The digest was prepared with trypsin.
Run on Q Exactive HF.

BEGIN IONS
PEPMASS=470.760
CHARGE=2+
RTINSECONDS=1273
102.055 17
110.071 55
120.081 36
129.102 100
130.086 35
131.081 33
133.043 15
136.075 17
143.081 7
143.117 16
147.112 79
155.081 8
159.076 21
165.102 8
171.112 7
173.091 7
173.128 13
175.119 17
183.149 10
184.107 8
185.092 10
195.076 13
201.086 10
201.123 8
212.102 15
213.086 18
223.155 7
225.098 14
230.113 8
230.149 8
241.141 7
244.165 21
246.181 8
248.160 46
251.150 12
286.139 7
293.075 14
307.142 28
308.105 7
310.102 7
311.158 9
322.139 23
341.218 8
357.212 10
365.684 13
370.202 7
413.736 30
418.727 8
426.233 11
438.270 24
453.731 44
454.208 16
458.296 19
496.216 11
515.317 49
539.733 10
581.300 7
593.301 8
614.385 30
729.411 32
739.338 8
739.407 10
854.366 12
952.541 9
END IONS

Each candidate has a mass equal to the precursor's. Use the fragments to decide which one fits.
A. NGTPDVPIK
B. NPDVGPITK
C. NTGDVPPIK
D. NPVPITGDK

Option B, NPDVGPITK.

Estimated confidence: confident
Peak annotations: 147.112 [y1] | 248.160 [y2] | 458.296 [y4] | 515.317 [y5] | 614.385 [y6] | 729.411 [y7] | 413.736 [y8^2] | 212.102 [b2] | 129.102 [y1-H2O] | 130.086 [y1-NH3] | 230.149 [y2-H2O] | 195.076 [b2-NH3] | 310.102 [b3-NH3] | 184.107 [a2]